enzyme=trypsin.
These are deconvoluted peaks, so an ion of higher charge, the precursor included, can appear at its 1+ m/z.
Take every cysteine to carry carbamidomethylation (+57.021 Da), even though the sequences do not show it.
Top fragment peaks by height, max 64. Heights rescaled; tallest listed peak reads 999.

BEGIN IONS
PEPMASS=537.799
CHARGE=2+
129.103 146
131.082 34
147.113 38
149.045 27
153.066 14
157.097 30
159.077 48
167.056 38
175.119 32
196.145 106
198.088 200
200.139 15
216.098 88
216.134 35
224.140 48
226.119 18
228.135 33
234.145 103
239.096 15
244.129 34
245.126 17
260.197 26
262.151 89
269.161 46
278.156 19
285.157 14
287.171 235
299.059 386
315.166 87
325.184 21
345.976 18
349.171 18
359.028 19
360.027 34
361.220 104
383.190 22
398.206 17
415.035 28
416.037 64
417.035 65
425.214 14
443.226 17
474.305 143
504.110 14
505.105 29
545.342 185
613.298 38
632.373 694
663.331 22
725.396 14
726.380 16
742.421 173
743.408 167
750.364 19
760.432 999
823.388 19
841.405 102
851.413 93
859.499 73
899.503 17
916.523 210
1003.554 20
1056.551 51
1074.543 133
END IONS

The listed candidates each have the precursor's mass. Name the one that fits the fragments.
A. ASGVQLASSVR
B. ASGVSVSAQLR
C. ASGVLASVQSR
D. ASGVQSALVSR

Select D (ASGVQSALVSR). b and y ions matched: 11 for A, 8 for B, 9 for C and 14 for D.

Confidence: 0.99
Peak assignments:
* 175.12 = y1+
* 262.15 = y2+
* 361.22 = y3+
* 474.31 = y4+
* 545.34 = y5+
* 632.37 = y6+
* 760.43 = y7+
* 859.50 = y8+
* 916.52 = y9+
* 1003.55 = y10+
* 159.08 = b2+
* 216.10 = b3+
* 315.17 = b4+
* 443.23 = b5+
* 245.13 = y2-NH3+
* 742.42 = y7-H2O+
* 743.41 = y7-NH3+
* 899.50 = y9-NH3+
* 198.09 = b3-H2O+
* 425.21 = b5-H2O+
* 131.08 = a2+
* 287.17 = a4+
* 129.10 = int(GV-CO)
* 157.10 = int(GV)
* 200.14 = int(VQ-CO)
* 226.12 = int(SGV-H2O)
* 228.14 = int(VQ)
* 244.13 = int(SGV)
* 285.16 = int(GVQ)